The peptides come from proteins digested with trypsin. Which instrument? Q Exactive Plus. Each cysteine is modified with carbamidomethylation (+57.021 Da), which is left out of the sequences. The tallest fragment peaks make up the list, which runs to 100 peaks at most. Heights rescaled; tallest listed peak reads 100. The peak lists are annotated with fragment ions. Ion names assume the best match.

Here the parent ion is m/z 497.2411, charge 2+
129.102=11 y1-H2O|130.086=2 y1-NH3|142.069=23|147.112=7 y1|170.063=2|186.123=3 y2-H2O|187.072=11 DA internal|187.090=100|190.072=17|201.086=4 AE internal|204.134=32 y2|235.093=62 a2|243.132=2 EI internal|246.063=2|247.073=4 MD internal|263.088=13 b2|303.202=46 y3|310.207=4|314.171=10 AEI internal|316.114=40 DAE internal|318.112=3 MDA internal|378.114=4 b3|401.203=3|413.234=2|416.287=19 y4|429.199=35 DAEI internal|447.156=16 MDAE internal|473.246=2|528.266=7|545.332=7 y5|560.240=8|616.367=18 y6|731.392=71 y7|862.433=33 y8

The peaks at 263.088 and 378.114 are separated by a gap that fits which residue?
Measured gap 115.026 versus residue mass 115.027: a match to aspartate (D).

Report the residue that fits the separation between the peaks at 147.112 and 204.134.
Here the gap is 57.022, a match for glycine (G) with its residue mass of 57.021.

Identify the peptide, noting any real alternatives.
MMDAEIVGK
ID confidence: confident

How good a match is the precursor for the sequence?
+0.6 ppm, based on a calculated m/z of 497.2408.